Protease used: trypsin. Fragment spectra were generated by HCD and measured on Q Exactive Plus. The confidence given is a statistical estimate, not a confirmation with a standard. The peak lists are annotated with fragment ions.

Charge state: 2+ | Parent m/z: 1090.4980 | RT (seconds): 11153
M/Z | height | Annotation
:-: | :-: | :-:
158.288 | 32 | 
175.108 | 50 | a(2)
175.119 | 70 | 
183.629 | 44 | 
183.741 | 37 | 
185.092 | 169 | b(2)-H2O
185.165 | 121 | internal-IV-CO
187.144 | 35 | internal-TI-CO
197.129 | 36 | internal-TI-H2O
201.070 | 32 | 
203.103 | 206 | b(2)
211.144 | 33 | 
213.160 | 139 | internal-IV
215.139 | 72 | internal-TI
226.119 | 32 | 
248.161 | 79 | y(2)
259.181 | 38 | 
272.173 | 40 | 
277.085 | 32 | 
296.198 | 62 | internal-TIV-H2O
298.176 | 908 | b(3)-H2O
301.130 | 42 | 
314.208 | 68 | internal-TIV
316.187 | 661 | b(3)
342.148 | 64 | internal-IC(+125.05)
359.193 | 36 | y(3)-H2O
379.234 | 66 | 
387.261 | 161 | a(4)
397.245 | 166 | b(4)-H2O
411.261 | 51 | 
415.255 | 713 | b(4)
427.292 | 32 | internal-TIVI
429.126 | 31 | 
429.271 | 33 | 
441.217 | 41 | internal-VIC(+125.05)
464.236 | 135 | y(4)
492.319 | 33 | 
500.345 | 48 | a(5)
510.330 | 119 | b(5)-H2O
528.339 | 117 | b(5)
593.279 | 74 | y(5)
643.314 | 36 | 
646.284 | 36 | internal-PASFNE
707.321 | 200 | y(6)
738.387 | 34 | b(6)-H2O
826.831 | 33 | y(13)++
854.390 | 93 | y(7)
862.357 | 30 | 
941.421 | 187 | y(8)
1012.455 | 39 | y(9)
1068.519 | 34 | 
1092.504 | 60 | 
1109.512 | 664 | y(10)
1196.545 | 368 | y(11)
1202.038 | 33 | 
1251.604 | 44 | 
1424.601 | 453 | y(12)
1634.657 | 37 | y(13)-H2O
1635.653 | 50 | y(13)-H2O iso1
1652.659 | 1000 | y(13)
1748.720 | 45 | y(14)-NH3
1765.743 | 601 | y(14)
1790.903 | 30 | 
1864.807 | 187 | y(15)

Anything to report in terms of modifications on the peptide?
Yes. Present: N-ethylmaleimide on C6 and N-ethylmaleimide on C7.

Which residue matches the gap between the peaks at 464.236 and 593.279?
Gap: 129.043 | Match: glutamate (E) | Residue mass: 129.043

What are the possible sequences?
1) TTIVIC(+125.05)C(+125.05)SPASFNESETK (confidence 99%)

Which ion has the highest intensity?
That peak, m/z 1652.659, is y(13): the last 13 residues (CCSPASFNESETK), charge 1+.